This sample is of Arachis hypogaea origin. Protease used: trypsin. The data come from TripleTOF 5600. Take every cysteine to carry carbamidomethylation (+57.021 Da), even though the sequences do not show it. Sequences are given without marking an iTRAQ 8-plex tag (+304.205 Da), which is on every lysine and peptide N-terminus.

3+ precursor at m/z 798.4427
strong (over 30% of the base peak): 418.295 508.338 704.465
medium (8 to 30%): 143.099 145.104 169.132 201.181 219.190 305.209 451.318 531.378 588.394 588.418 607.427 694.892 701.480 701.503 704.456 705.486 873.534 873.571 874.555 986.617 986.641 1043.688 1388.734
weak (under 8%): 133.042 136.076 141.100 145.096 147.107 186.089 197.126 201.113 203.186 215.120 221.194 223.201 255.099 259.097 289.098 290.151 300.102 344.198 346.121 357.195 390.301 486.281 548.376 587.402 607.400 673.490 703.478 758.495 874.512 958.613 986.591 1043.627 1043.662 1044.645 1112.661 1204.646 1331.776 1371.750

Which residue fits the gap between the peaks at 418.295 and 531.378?
A residue mass of 113.084, that of leucine or isoleucine (L/I), matches the observed gap of 113.083.

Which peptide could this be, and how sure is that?
ILGLGDLGCQGMGIPVGK, 0.99

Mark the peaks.
  133.042 imm C(cam)
  169.132 internal PV-CO
  197.126 internal PV
  305.209 intact tag
  390.301 a1
  418.295 b1
  451.318 y1
  508.338 y2
  531.378 b2
  588.394 b3
  607.400 y3
  673.490 a4
  701.480 b4
  704.465 y4
  758.495 b5
  873.534 b6
  874.555 y6
  958.613 a7
  986.617 b7
  1043.627 b8
  1371.750 b11-NH3
  1388.734 b11